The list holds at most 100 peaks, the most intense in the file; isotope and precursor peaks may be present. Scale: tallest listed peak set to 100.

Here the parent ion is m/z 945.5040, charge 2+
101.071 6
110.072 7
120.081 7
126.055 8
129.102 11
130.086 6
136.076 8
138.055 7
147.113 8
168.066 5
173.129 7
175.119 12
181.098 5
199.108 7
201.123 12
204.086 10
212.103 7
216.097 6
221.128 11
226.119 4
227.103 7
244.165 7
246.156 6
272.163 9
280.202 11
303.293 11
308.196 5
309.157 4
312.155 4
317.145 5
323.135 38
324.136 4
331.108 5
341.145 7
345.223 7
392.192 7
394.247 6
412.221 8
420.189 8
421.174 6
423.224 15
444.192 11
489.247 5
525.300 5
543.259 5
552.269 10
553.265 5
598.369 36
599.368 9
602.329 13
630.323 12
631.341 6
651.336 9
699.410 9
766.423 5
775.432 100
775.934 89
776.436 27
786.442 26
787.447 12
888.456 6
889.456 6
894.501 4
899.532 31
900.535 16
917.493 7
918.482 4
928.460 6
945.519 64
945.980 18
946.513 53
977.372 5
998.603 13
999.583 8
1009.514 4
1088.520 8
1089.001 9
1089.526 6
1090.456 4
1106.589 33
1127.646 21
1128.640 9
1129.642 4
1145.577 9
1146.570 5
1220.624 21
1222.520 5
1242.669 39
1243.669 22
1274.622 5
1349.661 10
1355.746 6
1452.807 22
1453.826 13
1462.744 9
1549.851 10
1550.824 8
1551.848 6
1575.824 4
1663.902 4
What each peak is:
175.119  y1
246.156  y2
345.223  y3
598.369  y6
699.410  y7
786.442  y8
899.532  y9
998.603  y10
1127.646  y11
1242.669  y12
1355.746  y13
1452.807  y14
1549.851  y15
775.432  y15^2
1663.902  y16
227.103  b2
341.145  b3
766.423  y15-18^2
323.135  b3-18
420.189  b4-18
421.174  b4-17
630.323  b6-18
1274.622  b12-18
199.108  a2
173.129  int. IS-28
201.123  int. IS
212.103  int. PN
308.196  int. PPI
309.157  int. PNP
423.224  int. PPID
552.269  int. PPIDE
651.336  int. PPIDEV
324.136  b3-18 isotope
599.368  y6 isotope
775.934  y15^2 isotope
776.436  y15^2 2nd isotope
787.447  y8 isotope
900.535  y9 isotope
1128.640  y11 isotope
1129.642  y11 2nd isotope
1243.669  y12 isotope
Best candidate: EPNPPIDEVISTPGVVAR
Confidence: 99%
Mods: none
Chemical formula: C83H136N22O28
Calculated mass: 1888.9894 Da
Error: +2.1 ppm
Backbone bonds with an ion: 14 of 17
Taxon: Homo sapiens
Precursor neutral mass: 1888.993 Da
Order not fixed by the main ion series: E1-P2, P13-V15

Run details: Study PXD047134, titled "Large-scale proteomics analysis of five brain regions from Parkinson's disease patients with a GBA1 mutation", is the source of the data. Source species: Homo sapiens. Conditions of this sample: material: brain tissue; clinical group: idiopathic Parkinson's disease. The proteins underwent trypsin digestion. Mass spectrometer Q Exactive HF, fragmentation HCD.